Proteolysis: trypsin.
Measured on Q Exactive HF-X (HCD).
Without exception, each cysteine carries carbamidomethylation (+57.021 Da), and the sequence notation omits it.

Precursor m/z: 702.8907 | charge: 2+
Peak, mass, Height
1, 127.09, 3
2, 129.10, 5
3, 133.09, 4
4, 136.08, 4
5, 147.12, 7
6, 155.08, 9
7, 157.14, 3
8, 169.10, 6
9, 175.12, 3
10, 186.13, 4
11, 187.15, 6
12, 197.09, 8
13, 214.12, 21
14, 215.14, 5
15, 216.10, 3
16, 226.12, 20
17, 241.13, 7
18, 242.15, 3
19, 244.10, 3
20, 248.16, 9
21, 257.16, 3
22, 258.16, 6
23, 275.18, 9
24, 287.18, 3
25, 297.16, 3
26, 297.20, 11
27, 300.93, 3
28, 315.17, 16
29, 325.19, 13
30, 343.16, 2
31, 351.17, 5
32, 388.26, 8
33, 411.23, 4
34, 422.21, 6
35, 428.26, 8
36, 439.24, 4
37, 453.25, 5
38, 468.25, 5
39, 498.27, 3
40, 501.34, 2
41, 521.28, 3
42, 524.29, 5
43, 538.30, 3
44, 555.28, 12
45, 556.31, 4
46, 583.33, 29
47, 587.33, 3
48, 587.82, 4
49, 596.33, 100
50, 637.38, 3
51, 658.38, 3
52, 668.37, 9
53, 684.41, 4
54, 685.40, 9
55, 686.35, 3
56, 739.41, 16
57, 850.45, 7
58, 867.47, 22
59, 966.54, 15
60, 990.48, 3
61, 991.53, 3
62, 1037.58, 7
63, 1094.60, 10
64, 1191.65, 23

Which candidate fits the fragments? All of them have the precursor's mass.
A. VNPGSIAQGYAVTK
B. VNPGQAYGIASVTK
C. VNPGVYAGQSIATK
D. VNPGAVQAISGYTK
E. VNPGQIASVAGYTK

D, i.e. VNPGAVQAISGYTK.

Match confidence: 99%
Peak assignments:
y(12)²⁺	596.33
y(12)	1191.65
y(8)	867.47
b(2)	214.12
int. PGA	226.12
y(7)	739.41
y(9)	966.54
int. PGAV	325.19
y(11)	1094.60
int. PG	155.08
y(6)	668.37
y(2)	248.16
b(2)-NH3	197.09
y(8)-NH3	850.45
y(1)	147.12
y(10)	1037.58
b(5)-NH3	422.21
y(4)	468.25
int. PGAVQA	524.29
y(1)-H2O	129.10
b(4)-NH3	351.17
imm(Y)	136.08
a(2)	186.13
b(5)	439.24
y(12)-NH3²⁺	587.82
y(3)	411.23
int. PG-CO	127.09
b(6)	538.30
y(12)-H2O²⁺	587.33
b(6)-NH3	521.28